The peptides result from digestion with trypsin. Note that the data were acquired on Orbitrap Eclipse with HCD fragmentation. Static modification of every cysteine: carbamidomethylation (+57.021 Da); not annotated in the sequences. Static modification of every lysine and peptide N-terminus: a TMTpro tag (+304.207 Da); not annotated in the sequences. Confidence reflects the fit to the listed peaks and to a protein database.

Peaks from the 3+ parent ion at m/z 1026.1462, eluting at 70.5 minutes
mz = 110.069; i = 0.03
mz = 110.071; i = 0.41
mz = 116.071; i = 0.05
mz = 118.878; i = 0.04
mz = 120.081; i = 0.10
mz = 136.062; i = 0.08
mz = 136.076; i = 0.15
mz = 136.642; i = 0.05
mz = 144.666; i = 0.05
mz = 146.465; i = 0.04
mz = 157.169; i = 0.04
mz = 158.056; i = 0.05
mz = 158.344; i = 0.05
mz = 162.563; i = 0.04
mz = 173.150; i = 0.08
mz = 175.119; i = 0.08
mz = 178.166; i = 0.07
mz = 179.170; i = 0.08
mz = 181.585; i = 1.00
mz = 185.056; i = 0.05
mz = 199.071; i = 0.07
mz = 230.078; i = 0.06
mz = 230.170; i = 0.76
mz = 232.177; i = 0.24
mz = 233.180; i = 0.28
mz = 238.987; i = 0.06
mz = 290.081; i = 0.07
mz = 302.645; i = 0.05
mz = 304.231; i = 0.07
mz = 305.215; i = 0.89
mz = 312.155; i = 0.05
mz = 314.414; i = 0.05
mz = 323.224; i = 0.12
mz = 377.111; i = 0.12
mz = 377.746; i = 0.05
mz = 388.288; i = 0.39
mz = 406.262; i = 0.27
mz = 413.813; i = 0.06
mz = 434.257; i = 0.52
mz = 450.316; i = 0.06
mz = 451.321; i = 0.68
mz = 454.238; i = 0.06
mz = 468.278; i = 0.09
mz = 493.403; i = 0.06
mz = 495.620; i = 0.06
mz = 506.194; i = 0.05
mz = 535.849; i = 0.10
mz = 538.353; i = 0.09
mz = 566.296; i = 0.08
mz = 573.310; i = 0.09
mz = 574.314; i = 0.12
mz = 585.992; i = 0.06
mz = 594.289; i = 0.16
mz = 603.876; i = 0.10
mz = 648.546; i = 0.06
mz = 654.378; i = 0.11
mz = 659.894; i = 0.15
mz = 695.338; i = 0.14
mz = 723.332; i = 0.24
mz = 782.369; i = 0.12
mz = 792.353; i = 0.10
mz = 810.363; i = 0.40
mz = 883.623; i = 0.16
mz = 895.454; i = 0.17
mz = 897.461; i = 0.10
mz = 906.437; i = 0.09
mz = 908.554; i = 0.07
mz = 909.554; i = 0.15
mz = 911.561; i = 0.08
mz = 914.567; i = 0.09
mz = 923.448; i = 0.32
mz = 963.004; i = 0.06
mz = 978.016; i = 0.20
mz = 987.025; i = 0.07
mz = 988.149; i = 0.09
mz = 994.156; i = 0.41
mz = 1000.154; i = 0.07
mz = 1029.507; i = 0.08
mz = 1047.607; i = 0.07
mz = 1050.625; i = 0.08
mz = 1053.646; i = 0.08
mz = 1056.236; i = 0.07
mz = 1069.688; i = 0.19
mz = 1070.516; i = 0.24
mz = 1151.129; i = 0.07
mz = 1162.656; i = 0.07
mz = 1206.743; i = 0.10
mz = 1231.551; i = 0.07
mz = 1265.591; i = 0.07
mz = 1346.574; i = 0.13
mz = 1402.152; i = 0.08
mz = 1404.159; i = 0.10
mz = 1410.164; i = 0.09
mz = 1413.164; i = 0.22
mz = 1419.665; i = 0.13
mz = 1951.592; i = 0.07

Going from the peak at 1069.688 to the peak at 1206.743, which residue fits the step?
The distance between the peaks is 137.055, which fits the residue mass of histidine (H), 137.059.

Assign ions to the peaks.
y1 +K 451.321
y2 +K 883.623
y4 +GE 1069.688
y5 +H 1206.743
y5++ 603.876
b1 +E 434.257
b2 +C 594.289
b3 +E 723.332
b4 +S 810.363
b5 +I 923.448
b6 +F 1070.516
b4-H2O 792.353
a1 406.262
a2 566.296
a3 695.338
a4 782.369
a5 895.454
int. CES 377.111
imm. H 110.071
imm. F 120.081
intact tag 305.215

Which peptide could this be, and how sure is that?
- ECESIFCDS(+79.97)NDEHGEKK	very strong

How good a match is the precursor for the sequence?
theoretical_mz=1026.1452; error=+1.0 ppm.